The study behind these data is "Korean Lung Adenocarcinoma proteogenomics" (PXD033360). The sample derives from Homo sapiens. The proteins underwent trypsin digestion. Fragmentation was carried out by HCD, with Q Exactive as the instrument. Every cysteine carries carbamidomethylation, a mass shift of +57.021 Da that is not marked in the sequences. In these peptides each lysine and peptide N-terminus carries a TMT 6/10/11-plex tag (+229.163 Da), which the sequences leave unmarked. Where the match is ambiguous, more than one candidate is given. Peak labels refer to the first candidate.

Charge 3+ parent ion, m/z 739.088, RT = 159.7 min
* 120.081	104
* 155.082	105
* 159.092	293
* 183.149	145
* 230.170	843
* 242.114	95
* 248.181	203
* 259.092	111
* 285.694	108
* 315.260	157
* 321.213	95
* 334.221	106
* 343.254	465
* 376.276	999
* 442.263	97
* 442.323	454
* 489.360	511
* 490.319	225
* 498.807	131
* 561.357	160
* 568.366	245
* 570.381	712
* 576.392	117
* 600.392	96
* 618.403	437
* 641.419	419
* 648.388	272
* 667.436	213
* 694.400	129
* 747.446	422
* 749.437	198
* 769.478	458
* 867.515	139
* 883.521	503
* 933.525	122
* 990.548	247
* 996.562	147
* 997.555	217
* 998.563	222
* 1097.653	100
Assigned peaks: 159.092 W immonium | 230.170 whole tag | 259.092 EE internal | 315.260 a1 | 343.254 b1 | 376.276 y1 | 442.323 b2 | 489.360 y2 | 570.381 b3 | 600.392 y3-18 | 618.403 y3 | 641.419 b4 | 747.446 y4 | 769.478 b5 | 883.521 b6 | 933.525 y5 | 990.548 y6 | 1097.653 b8
Peptide call: LVQAQNLTQGWEEIK
Estimated confidence: near certain
Lower-ranked matches: nothing close
Modifications: only the fixed ones
Molecular formula: C94[13C]8H165N23[15N]2O29
Monoisotopic mass: 2214.2414 Da
Bond coverage: 13 of 14
Protein: Nesprin-1 (SYNE1, Q8NF91)
Species: Homo sapiens
Order not fixed by the main ion series: L7-T8